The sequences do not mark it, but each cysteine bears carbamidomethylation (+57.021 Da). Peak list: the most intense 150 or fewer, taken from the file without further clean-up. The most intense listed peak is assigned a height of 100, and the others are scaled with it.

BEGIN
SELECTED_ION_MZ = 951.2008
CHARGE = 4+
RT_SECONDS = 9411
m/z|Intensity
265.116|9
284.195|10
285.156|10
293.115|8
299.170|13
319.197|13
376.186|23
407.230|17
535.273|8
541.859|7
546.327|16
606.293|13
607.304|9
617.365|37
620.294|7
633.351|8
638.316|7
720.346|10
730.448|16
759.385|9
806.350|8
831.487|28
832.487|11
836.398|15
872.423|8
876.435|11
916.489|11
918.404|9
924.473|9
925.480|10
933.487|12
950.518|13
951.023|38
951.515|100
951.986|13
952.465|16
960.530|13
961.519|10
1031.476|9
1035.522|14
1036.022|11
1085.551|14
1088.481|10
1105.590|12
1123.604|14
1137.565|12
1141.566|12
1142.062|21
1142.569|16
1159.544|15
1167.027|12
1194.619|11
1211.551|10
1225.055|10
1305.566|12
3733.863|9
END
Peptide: DLFFGANAVDYSGYPDCRPEYVAAYETLANLATK 90%
Modified residues: only the fixed ones
Theoretical neutral mass: 3800.7668 Da
Share of listed intensity explained: 37%
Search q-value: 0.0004
Precursor neutral mass: 3800.774 Da
Order taken from the database: D1-F3, F4-A8, V9-Y14, P15-D16, C17-V22, N30-L31, A32-K34
Annotated peaks:
mz,ion
319.197,y3
546.327,y5
617.365,y6
730.448,y7
831.487,y8
960.530,y9
1123.604,y10
633.351,y12²⁺
1035.522,y18²⁺
1141.566,y20²⁺
376.186,b3
836.398,b8
1105.590,y10-H2O
285.156,int. NAV
299.170,int. LAN
832.487,y8+i
1036.022,y18²⁺+i
1142.062,y20²⁺+i
1142.569,y20²⁺+2i

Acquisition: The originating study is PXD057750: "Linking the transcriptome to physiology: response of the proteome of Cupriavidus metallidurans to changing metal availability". Origin (species): Cupriavidus metallidurans CH34. Recorded for this sample: medium: Tris-buffered mineral salt medium with sodium gluconate. The digesting enzyme was trypsin. Which instrument and fragmentation? Orbitrap Exploris 480 and HCD.